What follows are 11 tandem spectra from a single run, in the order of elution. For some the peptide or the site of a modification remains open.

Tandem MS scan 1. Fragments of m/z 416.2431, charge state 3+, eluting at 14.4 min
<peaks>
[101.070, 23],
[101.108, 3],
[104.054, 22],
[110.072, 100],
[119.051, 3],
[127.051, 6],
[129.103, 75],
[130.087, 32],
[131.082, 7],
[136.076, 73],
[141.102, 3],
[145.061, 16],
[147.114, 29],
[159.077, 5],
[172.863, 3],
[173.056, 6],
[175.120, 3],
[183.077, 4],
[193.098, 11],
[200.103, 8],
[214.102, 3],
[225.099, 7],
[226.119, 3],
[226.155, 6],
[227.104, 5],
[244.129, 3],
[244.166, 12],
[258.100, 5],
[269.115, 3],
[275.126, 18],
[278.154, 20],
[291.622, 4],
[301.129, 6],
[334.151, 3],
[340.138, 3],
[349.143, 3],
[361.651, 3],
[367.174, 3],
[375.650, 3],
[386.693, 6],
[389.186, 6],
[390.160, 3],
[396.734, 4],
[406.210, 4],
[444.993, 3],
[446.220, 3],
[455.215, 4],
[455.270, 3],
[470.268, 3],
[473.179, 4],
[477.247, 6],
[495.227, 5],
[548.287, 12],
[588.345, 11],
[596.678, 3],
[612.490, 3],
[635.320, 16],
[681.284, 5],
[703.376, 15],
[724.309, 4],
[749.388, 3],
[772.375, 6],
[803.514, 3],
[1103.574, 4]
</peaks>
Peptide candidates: no peptide assigned
Some peaks fit a peptide that may have been co-isolated: DGYHHSAAQMK/3 at m/z 415.52, with 147.11 [y1] | 173.06 [b2] | 278.15 [y2] | 406.21 [y3] | 473.18 [b4] | 477.25 [y4] | 548.29 [y5] | 635.32 [y6] | 772.38 [y7]

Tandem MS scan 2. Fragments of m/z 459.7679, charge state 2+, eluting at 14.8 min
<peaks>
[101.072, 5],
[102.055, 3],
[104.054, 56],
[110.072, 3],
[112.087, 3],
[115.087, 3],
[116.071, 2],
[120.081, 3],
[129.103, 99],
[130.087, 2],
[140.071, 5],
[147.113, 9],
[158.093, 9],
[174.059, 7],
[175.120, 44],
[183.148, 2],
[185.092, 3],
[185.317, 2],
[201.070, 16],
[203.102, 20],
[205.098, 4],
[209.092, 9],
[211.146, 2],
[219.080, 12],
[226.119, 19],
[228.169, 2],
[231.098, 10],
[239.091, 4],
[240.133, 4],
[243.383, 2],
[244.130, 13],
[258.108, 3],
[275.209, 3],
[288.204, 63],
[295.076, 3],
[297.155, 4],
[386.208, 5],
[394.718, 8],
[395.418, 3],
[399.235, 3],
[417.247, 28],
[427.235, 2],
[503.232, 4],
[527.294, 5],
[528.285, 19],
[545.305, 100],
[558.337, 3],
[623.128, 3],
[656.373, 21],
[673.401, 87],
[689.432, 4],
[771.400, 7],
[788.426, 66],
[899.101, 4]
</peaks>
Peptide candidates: no reliable match

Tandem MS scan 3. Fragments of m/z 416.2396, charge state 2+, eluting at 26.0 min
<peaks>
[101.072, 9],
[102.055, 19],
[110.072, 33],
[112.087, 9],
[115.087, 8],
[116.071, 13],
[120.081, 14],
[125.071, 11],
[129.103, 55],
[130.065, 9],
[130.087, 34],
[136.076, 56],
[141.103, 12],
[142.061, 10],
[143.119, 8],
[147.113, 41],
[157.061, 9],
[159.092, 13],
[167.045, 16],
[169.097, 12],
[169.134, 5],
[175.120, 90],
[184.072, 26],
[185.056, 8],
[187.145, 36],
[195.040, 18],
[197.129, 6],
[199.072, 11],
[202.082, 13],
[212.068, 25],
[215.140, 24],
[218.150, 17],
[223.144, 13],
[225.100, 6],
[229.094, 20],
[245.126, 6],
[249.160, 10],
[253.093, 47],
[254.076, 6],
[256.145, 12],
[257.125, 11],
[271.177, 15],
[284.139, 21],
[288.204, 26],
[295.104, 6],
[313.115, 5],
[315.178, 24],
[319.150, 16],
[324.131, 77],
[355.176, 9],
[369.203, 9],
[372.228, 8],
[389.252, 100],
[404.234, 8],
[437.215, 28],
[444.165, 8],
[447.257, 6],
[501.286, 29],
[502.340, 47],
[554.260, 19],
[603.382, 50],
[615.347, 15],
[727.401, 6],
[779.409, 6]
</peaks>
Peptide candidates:
1) NNTITLR (90%)
Monoisotopic mass: 830.4610 Da; Backbone bonds with an ion: 5 of 6; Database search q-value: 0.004; Source protein: Aldose 1-epimerase (HMPREF9195_00220, A0AA87NNG7); Order not shown by the fragments: none
Assignments: 389.25 [y3] | 175.12 [y1] | 603.38 [y5] | 502.34 [y4] | 288.20 [y2] | 212.07 [b2-NH3] | 229.09 [b2] | 271.18 [y2-NH3] | 112.09 [R-NH3 immonium] | 372.23 [y3-NH3] | 313.12 [b3-NH3]
Probably co-isolated: DHAIVPPASNVK/3 at m/z 416.56, with 147.11 [y1] | 253.09 [b2] | 324.13 [b3] | 437.22 [b4] | 447.26 [y4] | 615.35 [y6]

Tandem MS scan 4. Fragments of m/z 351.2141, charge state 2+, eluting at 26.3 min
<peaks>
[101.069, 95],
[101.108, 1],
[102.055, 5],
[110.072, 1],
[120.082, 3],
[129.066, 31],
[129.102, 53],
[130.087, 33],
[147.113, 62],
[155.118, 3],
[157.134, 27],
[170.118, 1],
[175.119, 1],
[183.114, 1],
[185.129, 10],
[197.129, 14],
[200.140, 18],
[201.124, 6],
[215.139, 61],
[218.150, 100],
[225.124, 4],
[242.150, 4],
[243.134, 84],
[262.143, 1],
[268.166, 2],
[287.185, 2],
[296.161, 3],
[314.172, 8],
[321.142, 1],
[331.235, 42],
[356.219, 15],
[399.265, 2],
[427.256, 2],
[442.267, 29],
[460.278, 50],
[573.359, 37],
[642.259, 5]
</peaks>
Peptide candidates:
1) GALEIAK (90%)
Monoisotopic mass: 700.4119 Da; Backbone bonds with an ion: 5 of 6; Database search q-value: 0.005; Source protein: ATP-dependent 6-phosphofructokinase (pfkA, A0AA87TGX3); Order not shown by the fragments: G1-A2
Assignments: 218.15 [y2] | 243.13 [int. LE] | 147.11 [y1] | 215.14 [int. LE-CO] | 129.10 [y1-H2O] | 460.28 [y4] | 331.24 [y3] | 573.36 [y5] | 130.09 [y1-NH3] | 129.07 [b2] | 442.27 [y4-H2O] | 157.13 [int. AL-CO] | 200.14 [y2-H2O] | 356.22 [int. LEI] | 185.13 [int. AL] | 314.17 [int. ALE] | 201.12 [y2-NH3] | 102.06 [E immonium] | 242.15 [b3] | 225.12 [int. LE-H2O] | 296.16 [int. ALE-H2O] | 427.26 [int. ALEI] | 287.19 [y5++] | 101.11 [K immonium]

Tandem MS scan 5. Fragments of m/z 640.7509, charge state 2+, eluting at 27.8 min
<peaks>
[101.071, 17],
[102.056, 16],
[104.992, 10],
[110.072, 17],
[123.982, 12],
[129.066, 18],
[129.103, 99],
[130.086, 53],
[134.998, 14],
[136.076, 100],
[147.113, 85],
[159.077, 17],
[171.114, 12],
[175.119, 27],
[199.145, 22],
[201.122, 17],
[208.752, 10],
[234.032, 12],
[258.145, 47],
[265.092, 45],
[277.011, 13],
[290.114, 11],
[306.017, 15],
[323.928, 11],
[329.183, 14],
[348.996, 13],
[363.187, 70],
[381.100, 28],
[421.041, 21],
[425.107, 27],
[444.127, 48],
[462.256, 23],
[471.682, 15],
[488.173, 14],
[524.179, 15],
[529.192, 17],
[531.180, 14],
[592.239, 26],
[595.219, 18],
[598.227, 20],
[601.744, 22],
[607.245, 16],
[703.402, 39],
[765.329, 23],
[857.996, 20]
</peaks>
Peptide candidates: unidentified

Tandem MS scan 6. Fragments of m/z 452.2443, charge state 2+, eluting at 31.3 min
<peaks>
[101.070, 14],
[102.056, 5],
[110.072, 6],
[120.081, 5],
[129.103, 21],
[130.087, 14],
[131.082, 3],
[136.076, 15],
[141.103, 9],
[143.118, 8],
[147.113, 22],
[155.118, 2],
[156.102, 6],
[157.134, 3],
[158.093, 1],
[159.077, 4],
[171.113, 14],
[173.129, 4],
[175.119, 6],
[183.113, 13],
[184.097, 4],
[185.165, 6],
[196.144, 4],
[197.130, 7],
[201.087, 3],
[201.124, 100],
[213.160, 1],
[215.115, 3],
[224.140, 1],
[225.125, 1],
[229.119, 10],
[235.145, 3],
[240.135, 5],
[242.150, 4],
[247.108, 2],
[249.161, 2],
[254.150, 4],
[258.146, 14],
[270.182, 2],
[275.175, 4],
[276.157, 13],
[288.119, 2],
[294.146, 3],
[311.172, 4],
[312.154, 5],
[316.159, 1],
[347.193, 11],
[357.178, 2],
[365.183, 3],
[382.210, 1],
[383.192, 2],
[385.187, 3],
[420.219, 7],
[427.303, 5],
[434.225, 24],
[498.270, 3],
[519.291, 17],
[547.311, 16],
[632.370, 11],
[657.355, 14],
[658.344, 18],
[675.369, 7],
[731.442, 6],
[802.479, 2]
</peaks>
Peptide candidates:
1) NIEISEAK (45%)
Assignments: 201.12 [y2-NH3] | 434.23 [y4] | 147.11 [y1] | 129.10 [y1-H2O] | 658.34 [y6-H2O] | 547.31 [y5] | 130.09 [y1-NH3] | 347.19 [y3] | 102.06 [E immonium] | 288.12 [int. SEA] | 357.18 [b3]
Probably co-isolated: VAVLVSTGR/2 at m/z 451.28, with 171.11 [b2] | 175.12 [y1] | 270.18 [b3] | 420.22 [y4] | 519.29 [y5] | 632.37 [y6] | 731.44 [y7] | 802.48 [y8]

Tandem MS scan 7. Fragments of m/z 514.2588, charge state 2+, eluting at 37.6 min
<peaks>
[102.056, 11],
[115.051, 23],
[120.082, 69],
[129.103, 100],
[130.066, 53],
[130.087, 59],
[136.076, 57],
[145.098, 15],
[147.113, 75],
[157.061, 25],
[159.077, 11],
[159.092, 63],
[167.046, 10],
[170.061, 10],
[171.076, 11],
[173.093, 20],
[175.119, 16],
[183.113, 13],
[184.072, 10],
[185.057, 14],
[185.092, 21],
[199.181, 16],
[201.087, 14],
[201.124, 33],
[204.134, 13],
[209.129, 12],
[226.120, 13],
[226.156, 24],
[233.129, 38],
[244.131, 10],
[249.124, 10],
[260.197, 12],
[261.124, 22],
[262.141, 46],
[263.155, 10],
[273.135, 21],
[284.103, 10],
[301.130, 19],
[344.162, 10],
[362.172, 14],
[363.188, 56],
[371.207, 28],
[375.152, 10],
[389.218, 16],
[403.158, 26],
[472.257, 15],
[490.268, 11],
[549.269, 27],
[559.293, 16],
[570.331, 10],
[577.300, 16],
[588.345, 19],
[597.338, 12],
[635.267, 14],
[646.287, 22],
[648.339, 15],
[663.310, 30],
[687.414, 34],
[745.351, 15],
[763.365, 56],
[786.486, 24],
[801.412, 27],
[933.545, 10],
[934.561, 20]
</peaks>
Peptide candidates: unassigned
Some peaks fit a peptide that may have been co-isolated: KPYTSADLNWTDK/3 at m/z 513.59, with 147.11 [y1] | 226.16 [b2] | 262.14 [y2] | 363.19 [y3] | 389.22 [b3] | 490.27 [b4] | 549.27 [y4] | 577.30 [b5] | 648.34 [b6] | 663.31 [y5] | 763.37 [b7]

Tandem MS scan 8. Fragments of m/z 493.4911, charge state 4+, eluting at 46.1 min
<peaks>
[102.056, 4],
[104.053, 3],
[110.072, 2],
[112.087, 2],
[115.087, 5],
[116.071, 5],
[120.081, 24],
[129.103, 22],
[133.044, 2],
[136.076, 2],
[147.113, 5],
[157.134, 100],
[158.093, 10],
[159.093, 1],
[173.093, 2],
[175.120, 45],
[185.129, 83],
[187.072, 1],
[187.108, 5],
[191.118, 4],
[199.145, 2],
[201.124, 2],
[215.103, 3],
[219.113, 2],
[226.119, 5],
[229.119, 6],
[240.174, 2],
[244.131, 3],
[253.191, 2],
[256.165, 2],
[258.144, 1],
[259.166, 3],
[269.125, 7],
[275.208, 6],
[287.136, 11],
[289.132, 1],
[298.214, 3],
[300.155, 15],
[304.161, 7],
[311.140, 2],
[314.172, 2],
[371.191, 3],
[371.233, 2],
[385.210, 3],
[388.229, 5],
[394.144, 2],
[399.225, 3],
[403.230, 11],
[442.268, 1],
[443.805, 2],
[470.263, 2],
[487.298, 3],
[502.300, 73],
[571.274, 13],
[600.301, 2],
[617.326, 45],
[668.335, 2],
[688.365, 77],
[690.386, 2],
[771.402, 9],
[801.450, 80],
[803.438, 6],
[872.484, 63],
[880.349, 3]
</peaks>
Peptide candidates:
1) IAAEC[+57.0215]KEFDPAAFMDKK (70%)
Assignments: 157.13 [a2] | 185.13 [b2] | 120.08 [F immonium] | 129.10 [y1-H2O] | 275.21 [y2] | 187.11 [y3-NH3++] | 147.11 [y1] | 102.06 [E immonium] | 385.21 [b4] | 104.05 [M immonium] | 133.04 [C(cam) immonium] | 394.14 [int. FMD] | 256.17 [b3]
Probably co-isolated: IALADVVER/2 at m/z 493.29, with 175.12 [y1] | 298.21 [b3] | 304.16 [y2] | 403.23 [y3] | 502.30 [y4] | 617.33 [y5] | 688.37 [y6] | 801.45 [y7] | 872.48 [y8]

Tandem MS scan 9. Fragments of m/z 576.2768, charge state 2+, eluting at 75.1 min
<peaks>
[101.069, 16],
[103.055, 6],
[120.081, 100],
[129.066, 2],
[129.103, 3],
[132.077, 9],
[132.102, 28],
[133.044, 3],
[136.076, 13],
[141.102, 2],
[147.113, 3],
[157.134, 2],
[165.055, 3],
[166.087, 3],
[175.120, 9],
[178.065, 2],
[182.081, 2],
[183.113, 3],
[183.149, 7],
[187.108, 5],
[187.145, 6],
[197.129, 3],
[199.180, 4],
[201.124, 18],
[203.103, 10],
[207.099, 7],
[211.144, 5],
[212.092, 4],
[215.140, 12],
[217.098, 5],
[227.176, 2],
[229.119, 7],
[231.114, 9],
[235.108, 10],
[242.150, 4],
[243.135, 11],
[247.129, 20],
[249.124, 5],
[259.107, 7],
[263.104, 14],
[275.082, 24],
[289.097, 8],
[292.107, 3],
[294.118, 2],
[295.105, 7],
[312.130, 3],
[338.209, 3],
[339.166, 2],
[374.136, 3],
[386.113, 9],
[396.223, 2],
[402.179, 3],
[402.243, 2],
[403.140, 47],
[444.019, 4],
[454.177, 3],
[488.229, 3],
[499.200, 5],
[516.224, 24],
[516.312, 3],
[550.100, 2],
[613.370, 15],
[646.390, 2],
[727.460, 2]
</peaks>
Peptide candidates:
1) NC[+57.0215]QLLEFDL (70%)
Assignments: 120.08 [F immonium] | 403.14 [b3] | 132.10 [y1] | 275.08 [b2] | 516.22 [b4] | 247.13 [y2] | 263.10 [int. FD] | 215.14 [int. LE-CO] | 243.14 [int. LE] | 235.11 [int. FD-CO] | 386.11 [b3-NH3] | 289.10 [int. C[+57.0215]Q] | 229.12 [y2-H2O] | 499.20 [b4-NH3] | 242.15 [int. QL] | 199.18 [int. LL-CO] | 402.18 [int. C[+57.0215]QL] | 488.23 [a4] | 133.04 [C(cam) immonium] | 227.18 [int. LL]

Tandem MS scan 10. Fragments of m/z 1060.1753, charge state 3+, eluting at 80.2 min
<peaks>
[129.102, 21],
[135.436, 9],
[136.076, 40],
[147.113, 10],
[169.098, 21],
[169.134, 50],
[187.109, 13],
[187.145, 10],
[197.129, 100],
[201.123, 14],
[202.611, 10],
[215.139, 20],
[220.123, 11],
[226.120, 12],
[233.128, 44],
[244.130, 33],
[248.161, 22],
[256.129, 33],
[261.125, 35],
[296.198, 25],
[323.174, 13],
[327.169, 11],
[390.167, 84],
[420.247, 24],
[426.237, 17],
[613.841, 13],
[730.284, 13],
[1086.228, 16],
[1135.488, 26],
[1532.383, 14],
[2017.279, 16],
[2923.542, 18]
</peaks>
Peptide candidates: unknown

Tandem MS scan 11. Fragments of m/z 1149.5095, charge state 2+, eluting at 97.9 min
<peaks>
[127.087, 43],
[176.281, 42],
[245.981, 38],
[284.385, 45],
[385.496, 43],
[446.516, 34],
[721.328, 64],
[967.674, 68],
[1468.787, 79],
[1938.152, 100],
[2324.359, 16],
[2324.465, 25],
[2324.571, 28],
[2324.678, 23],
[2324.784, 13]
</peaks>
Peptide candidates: no confident match

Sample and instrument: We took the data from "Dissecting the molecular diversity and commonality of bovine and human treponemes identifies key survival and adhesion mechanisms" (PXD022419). Experimental condition: material: cell pellet. Cleaved with trypsin. Spectra from Q Exactive.